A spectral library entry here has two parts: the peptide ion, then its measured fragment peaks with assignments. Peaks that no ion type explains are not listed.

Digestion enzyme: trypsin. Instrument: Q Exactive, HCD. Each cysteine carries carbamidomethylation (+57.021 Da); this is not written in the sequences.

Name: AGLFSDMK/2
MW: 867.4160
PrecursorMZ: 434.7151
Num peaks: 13
84.081 15 immonium K-NH3
86.097 100 immonium L/I
101.071 4 a2
104.053 2 immonium M
120.081 18 immonium F
129.066 5 b2
129.102 19 y1-H2O
130.086 8 y1-NH3
147.113 21 y1
278.153 12 y2
350.135 4 int(FSD)
480.214 5 y4
627.275 3 y5
Confidence: very high, 99%

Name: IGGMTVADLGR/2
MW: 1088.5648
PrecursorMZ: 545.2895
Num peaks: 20
86.097 100 immonium L/I
104.053 7 immonium M
143.118 4 a2
158.092 3 y1-NH3
159.076 4 int(AD-CO)
171.112 10 b2
173.128 11 int(TV-CO)
175.119 17 y1
183.112 3 int(TV-H2O)
187.071 3 int(AD)
201.123 12 int(TV)
228.134 14 b3
229.118 2 int(DL)
232.139 2 y2
345.224 15 y3
460.248 4 y4
531.286 12 y5
630.355 9 y6
731.403 11 y7
976.483 11 y10
Confidence: very high, 99%

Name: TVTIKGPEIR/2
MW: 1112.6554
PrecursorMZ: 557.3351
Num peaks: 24
84.045 17 immonium E-H2O
84.081 28 immonium K-NH3
86.097 78 immonium L/I
102.055 6 immonium E
155.081 4 int(GP)
158.092 4 y1-NH3
173.128 100 a2
175.119 49 y1
183.113 4 b2-H2O
187.144 35 int(TI-CO)
201.123 50 b2
215.139 8 int(TI)
242.185 9 int(IK)
284.161 35 b3-H2O
288.202 38 y2
302.170 36 b3
350.210 14 y6++
397.243 9 b4-H2O
457.275 15 y8++
514.297 10 y4
571.319 69 y5
699.413 56 y6
812.498 18 y7
913.543 31 y8
Confidence: very high, 99%

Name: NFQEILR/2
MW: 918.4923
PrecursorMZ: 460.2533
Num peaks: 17
84.045 20 immonium E-H2O
86.097 100 immonium L/I
87.056 8 a1
101.071 12 immonium Q
120.081 55 immonium F
175.119 50 y1
234.123 51 a2
245.091 7 b2-NH3
262.118 7 b2
271.176 4 y2-NH3
288.202 14 y2
320.689 3 y5-H2O++
401.286 17 y3
530.329 34 y4
640.375 2 y5-H2O
641.360 8 y5-NH3
658.389 21 y5
Confidence: very high, 98%